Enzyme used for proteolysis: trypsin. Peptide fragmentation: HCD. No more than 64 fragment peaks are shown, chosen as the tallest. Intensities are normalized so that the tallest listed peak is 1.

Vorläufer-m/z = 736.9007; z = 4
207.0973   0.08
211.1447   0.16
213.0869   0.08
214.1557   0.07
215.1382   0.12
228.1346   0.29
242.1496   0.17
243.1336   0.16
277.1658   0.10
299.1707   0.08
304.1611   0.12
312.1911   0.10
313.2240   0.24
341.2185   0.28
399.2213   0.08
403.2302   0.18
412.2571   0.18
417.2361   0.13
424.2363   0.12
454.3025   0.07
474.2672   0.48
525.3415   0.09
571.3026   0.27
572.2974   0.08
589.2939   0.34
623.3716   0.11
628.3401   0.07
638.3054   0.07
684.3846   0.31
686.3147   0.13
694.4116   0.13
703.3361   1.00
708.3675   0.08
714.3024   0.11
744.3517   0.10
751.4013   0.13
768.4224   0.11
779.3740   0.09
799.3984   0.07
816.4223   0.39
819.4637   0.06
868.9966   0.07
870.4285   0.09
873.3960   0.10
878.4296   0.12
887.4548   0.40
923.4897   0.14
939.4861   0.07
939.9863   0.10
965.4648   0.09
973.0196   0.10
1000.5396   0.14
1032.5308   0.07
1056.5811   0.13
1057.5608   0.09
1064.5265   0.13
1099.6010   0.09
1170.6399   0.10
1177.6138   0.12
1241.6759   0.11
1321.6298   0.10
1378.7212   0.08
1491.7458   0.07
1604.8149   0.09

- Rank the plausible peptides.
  {"IGGILANELSVDEAALHAAVIAINEAVDR": "confident, 99%"}

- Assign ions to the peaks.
  EL-CO internal: 215.1382
b3: 228.1346
AAV internal: 242.1496
EL internal: 243.1336
LAN internal: 299.1707
a4: 313.2240
b4: 341.2185
ILAN internal: 412.2571
b5: 454.3025
b6: 525.3415
y5: 589.2939
y6-NH3: 686.3147
y6: 703.3361
b8-NH3: 751.4013
b8: 768.4224
y7-NH3: 799.3984
y7: 816.4223
y8-NH3: 870.4285
y8: 887.4548
b19 2+: 923.4897
y18 2+: 939.4861
y18 2+ iso1: 939.9863
b20 2+: 973.0196
y9: 1000.5396
y20 2+: 1032.5308
b22-NH3 2+: 1056.5811
y10: 1099.6010
y11: 1170.6399
y12: 1241.6759
y13: 1378.7212

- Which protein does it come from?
  Ras GTPase-activating-like protein IQGAP1 (IQGAP1, A0A452SC13, Ursus americanus), residues 238 to 266; the same sequence is also encoded elsewhere (other genes: 1).

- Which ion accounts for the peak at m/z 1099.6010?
  Identity of m/z 1099.6010: y10 - the last 10 residues (VIAINEAVDR), charge 1+.

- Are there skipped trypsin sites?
  None present.